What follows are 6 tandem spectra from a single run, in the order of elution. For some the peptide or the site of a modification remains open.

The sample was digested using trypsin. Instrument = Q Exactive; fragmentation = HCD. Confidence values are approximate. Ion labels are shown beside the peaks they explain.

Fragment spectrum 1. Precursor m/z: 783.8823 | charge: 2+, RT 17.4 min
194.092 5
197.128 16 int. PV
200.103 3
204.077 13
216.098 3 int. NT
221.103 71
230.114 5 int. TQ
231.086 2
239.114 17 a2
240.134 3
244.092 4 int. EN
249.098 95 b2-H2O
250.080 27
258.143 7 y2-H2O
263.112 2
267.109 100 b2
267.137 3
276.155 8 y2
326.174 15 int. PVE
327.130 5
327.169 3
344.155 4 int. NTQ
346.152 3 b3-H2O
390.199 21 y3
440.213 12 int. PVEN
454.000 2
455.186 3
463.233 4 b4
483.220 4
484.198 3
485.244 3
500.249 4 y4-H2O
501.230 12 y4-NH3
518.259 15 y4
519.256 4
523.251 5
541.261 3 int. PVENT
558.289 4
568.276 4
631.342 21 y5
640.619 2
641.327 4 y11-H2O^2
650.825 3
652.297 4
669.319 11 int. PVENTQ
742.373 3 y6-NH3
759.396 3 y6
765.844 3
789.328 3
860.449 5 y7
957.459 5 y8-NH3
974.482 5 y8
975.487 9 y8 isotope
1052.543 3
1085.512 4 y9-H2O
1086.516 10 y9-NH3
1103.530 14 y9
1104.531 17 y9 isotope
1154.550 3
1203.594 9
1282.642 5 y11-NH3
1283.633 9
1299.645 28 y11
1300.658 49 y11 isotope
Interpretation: EHPVENTQLQNEK via the M+1 peak (85%) / EHPVEN[+0.9840]TQLQNEK (15%)
Molecular formula: C65H104N20O25; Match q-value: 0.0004; Measured neutral mass: 1565.750 Da (M+1 peak)

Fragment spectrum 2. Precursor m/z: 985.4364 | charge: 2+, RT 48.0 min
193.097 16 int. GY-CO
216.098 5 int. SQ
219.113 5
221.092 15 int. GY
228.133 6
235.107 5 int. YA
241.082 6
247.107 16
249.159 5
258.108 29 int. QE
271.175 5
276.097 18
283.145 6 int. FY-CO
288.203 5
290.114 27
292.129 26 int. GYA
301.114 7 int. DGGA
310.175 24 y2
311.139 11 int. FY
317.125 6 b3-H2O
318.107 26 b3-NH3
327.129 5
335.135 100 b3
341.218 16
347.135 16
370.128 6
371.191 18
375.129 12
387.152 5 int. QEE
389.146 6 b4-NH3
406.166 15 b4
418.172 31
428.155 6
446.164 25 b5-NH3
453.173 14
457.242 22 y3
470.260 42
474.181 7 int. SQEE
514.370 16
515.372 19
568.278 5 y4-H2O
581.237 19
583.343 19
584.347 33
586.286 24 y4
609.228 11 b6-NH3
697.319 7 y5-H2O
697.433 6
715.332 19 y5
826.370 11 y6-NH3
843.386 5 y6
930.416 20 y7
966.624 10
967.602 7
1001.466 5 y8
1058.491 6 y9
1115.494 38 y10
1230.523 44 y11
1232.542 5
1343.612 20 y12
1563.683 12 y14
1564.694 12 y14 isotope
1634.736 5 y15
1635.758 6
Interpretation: NGYAGYIDGGASQEEFYK via the M+1 peak (99%)
Molecular formula: C88H121N21O31; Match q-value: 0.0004; Measured neutral mass: 1968.858 Da (M+1 peak)

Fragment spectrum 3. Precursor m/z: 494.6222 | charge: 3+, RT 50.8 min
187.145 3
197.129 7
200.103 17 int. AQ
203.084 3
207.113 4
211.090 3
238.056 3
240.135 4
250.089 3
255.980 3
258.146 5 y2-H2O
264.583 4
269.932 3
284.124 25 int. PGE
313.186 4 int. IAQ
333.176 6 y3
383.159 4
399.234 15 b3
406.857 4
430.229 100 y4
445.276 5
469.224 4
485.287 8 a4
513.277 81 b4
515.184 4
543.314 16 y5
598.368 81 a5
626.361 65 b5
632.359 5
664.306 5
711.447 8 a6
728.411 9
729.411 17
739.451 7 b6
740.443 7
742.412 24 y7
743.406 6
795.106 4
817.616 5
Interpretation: RLENLIAQLPGEK via the M+1 peak (99%)
Molecular formula: C65H113N19O20; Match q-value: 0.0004; Measured neutral mass: 1480.845 Da (M+1 peak)

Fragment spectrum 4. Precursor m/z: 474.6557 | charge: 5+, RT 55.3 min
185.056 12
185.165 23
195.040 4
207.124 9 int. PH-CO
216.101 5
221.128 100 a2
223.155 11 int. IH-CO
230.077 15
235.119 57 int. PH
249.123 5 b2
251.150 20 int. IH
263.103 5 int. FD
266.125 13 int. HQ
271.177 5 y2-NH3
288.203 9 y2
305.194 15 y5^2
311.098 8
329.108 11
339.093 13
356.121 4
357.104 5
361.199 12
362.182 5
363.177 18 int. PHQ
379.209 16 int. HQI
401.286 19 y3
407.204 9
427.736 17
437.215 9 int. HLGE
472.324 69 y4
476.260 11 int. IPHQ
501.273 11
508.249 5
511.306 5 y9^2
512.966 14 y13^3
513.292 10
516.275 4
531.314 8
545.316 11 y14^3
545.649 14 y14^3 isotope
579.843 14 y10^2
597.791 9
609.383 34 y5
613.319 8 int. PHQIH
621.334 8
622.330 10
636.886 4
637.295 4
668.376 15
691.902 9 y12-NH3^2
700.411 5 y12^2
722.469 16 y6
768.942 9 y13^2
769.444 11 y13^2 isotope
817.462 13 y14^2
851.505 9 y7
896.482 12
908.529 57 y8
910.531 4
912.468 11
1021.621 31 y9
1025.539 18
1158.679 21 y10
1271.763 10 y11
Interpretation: TFDN[+0.9840]GSIPHQIHLGELHAILR (45%) / TFDNGSIPHQIHLGELHAILR via the M+1 peak (45%)
Measured neutral mass: 2368.242 Da

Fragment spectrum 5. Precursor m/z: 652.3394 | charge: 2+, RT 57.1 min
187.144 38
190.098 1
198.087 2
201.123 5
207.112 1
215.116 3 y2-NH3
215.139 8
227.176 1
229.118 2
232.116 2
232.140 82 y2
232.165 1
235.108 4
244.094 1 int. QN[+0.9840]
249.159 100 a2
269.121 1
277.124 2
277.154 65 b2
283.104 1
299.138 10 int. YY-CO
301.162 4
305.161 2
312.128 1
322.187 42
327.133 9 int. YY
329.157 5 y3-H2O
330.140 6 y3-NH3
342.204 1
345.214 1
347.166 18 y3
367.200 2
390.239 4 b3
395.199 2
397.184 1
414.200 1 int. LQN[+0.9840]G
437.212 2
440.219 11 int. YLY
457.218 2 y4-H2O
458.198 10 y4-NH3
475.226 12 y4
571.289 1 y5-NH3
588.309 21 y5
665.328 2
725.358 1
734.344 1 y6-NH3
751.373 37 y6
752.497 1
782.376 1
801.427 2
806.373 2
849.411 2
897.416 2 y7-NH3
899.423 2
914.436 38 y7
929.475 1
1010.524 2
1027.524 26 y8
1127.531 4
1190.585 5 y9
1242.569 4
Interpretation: LYLYYLQN[+0.9840]GR (99%)
Molecular formula: C62H90N14O17; Precursor error: +2.6 ppm; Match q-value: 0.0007; Measured neutral mass: 1302.664 Da

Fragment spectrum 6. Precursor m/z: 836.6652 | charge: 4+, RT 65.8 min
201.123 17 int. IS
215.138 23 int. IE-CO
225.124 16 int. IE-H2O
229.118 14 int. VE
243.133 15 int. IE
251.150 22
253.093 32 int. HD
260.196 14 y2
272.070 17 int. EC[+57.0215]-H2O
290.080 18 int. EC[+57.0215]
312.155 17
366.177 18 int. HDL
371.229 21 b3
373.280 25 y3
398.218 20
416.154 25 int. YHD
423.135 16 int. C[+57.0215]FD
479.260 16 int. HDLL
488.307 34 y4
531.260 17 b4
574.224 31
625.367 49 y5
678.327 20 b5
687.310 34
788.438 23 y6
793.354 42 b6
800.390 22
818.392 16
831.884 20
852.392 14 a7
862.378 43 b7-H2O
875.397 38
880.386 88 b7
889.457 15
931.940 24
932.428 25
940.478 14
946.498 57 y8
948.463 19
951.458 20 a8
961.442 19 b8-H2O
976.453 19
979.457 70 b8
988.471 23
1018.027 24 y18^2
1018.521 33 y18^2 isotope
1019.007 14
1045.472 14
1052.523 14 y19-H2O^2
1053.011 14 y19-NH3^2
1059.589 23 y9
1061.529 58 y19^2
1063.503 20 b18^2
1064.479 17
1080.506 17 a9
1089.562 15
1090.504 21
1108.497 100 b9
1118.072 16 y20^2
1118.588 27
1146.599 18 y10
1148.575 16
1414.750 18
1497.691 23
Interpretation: KIEC[+57.0215]FDSVEISGVEDRFNASLGTYHDLLK via the M+1 peak (99%)
Molecular formula: C147H228N38O49S; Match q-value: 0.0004; Measured neutral mass: 3342.632 Da (M+1 peak)